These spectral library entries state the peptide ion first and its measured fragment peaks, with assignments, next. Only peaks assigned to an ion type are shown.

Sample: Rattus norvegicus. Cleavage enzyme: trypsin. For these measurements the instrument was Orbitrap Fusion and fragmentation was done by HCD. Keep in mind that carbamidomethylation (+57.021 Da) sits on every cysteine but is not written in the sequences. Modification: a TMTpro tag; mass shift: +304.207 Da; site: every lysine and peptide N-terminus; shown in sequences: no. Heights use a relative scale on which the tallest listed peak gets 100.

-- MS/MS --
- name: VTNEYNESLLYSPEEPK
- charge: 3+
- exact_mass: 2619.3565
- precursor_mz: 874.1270
#peak_mz;int;Ion
136.0759;33;imm. Y
199.1078;8;internal-PE-CO
226.0824;9;internal-NE-H2O
227.1028;20;internal-PE
244.0930;12;internal-NE
278.1138;10;internal-YN
305.2146;15;cleaved tag
356.1454;13;internal-PEE
404.2831;27;b1+
451.3202;27;y1+
452.2593;7;y5++
505.3309;8;b2+
548.3730;100;y2+
619.3737;13;b3+
659.4049;12;y3-H2O+
677.4156;12;y3+
748.4163;58;b4+
903.5106;35;y5+
911.4793;34;b5+
990.5428;12;y6+
1025.5227;9;b6+
1223.5844;15;b8-H2O+
Conf.: 0.99